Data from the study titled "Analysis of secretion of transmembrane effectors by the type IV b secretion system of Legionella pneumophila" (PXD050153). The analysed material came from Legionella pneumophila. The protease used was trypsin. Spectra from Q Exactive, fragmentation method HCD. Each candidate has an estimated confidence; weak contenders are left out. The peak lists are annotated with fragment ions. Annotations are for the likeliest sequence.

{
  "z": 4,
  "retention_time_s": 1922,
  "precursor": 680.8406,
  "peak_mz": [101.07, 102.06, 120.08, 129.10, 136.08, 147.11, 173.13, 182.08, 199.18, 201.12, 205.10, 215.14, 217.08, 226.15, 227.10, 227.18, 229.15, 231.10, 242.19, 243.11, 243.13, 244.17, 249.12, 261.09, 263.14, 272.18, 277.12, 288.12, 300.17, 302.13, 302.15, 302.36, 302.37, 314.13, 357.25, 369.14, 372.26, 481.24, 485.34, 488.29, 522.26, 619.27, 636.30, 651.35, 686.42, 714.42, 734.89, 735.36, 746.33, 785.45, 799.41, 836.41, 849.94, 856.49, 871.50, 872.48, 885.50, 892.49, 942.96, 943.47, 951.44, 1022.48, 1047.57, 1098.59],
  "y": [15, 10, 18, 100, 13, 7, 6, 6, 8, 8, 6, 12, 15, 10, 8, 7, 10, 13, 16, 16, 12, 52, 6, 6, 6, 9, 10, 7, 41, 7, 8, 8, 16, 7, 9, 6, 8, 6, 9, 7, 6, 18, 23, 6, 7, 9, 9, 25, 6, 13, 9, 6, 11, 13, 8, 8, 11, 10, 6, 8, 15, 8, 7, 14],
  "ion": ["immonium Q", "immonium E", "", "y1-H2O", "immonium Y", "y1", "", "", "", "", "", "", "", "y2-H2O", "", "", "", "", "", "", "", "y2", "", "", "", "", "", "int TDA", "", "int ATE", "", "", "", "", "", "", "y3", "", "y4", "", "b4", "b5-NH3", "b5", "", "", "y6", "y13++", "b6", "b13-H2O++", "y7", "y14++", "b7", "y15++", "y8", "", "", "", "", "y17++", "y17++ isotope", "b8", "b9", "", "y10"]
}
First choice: KYTENVTDATEEQINQAANDLKPK
Match confidence: very high
Alternative assignments: nothing close
Modified residues: none
Error: +1.2 ppm
Explained intensity: 55%
Backbone bonds with an ion: 16 of 23
Precursor neutral mass: 2719.333 Da
Residues whose order the peaks leave open: K1-E4, E12-I14, N15-Q16, N19-D20